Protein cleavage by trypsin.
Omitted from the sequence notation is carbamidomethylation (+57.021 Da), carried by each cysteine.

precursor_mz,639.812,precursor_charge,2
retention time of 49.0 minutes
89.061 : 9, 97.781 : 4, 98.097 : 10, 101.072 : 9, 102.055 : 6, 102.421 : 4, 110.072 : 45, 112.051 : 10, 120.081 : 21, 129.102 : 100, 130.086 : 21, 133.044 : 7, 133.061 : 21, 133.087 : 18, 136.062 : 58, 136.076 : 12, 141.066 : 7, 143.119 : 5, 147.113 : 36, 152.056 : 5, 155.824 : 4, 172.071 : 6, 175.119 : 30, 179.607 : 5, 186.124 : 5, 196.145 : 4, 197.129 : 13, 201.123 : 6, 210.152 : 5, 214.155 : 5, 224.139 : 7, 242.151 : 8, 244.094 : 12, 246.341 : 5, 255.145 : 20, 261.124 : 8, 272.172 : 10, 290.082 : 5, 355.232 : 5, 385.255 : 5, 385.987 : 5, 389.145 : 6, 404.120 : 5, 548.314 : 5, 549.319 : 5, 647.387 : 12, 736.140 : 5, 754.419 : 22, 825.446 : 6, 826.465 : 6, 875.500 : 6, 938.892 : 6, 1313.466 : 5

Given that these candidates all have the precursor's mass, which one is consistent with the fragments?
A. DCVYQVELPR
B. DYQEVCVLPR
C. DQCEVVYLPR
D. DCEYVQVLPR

C
How many b and y ions match? 3 for A, 3 for B, 8 for C and 3 for D.

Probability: 99%
Ion assignments: 101.072: Imm-Q; 102.055: Imm-E; 133.044: Imm-C(cam); 136.076: Imm-Y; 175.119: y1+; 244.094: b2+; 255.145: y2-NH3+; 272.172: y2+; 385.255: y3+; 404.120: b3+; 548.314: y4+; 647.387: y5+; 875.500: y7+